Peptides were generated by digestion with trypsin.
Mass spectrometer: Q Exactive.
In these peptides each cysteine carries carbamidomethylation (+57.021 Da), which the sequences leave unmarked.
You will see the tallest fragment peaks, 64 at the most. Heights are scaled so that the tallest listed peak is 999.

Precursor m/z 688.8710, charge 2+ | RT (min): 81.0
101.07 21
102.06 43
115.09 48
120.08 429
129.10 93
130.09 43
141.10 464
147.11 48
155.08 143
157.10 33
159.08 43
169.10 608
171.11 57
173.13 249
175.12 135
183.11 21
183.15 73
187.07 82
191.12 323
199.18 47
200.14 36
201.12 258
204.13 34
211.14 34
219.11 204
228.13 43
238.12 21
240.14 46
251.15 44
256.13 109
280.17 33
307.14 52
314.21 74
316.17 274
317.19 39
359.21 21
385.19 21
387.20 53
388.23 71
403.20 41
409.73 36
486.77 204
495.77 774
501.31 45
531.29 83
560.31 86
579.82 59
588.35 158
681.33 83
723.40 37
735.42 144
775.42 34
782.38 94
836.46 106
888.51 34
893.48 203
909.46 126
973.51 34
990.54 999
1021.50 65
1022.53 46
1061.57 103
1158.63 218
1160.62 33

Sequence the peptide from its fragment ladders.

Neutral precursor mass: 1375.727 Da, from m/z 688.8710 at charge 2+.

Here is the y series, read from the C-terminus and starting from water plus a proton (19.018):
y1 175.12: +156.10 = R
y3 317.19: +142.07 = a gap consistent with A + A
y4 388.23: +71.04 = A
y5 501.31: +113.08 = L/I
y6 588.35: +87.04 = S
y7 735.42: +147.07 = F
y8 836.46: +101.04 = T
y9 893.48: +57.02 = G
y10 990.54: +97.06 = P
y11 1061.57: +71.03 = A
y12 1158.63: +97.06 = P
Intact peptide (MH+) less the final y ion: 218.10 = a gap that could be A + F

The b-ion series, read from the N-terminus, with a start of 1.007 (one proton):
b2 219.11: +218.10 = a gap that could be A + F
b3 316.17: +97.06 = P
b4 387.20: +71.03 = A

Together the steps give <218.10>PAPGTFSLA<142.07>R, with each open stretch written as its mass. Any L could be I.

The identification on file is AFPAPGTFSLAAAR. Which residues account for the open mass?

218.10 Da is AF, whose residues add up to 218.106.
142.07 Da is AA, whose residues add up to 142.074.
The whole peptide comes to 1375.725 Da, against 1375.727 measured.

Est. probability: 99%
Explained peaks:
m/z 175.12: y1
m/z 317.19: y3
m/z 388.23: y4
m/z 501.31: y5
m/z 588.35: y6
m/z 735.42: y7
m/z 836.46: y8
m/z 893.48: y9
m/z 990.54: y10
m/z 495.77: y10(2+)
m/z 1061.57: y11
m/z 531.29: y11(2+)
m/z 1158.63: y12
m/z 579.82: y12(2+)
m/z 219.11: b2
m/z 316.17: b3
m/z 387.20: b4
m/z 359.21: y7-H2O(2+)
m/z 409.73: y8-H2O(2+)
m/z 973.51: y10-NH3
m/z 486.77: y10-H2O(2+)
m/z 191.12: a2
m/z 141.10: int. PA-CO
m/z 155.08: int. PG
m/z 159.08: int. GT
m/z 169.10: int. PA
m/z 173.13: int. SL-CO
m/z 183.11: int. SL-H2O
m/z 201.12: int. SL
m/z 238.12: int. PGT-H2O
m/z 256.13: int. PGT
m/z 403.20: int. PGTF
m/z 120.08: F immonium